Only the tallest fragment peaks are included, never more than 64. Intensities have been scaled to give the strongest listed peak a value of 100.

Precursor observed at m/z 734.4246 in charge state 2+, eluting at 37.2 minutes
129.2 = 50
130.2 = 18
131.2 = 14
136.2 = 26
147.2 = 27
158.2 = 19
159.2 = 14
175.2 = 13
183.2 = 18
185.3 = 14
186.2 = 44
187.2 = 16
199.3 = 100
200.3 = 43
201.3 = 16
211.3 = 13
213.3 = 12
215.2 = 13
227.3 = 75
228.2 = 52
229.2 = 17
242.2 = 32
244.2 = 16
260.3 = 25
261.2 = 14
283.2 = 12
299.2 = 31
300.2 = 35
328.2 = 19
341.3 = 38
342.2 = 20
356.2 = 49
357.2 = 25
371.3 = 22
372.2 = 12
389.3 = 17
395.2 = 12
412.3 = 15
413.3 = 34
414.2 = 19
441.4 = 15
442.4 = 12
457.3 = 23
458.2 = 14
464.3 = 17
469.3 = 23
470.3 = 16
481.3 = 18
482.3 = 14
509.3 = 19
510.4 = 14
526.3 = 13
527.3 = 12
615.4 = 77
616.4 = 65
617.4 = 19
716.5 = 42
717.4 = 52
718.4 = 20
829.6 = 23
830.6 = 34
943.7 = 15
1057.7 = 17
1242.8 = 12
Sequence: ILNANLITPEEIK
Probability: 0.99
Mods: none
Matched intensity: 36%
Cleavages seen: 10 of 12
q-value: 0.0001
Source protein: Pyruvate dehydrogenase E1 component subunit alpha (551103, A0A7M7H5K1)
Position in protein: 329-341
Peak assignments:
  129.2 y1-H2O
  147.2 y1
  199.3 a2
  227.3 b2
  242.2 y2-H2O
  260.3 y2
  341.3 b3
  371.3 y3-H2O
  389.3 y3
  395.2 b4-NH3
  412.3 b4
  509.3 b5-NH3
  526.3 b5
  615.4 y5
  716.5 y6
  829.6 y7

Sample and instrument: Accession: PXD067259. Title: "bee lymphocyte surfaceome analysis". The sample was sourced from Apis mellifera. Experimental condition: material: hemocytes; extract: cell-surface tryptic shaving peptides. Digestion enzyme: trypsin. Acquired on Orbitrap Exploris 240 with HCD. Fragment m/z values are accurate only to about 0.5.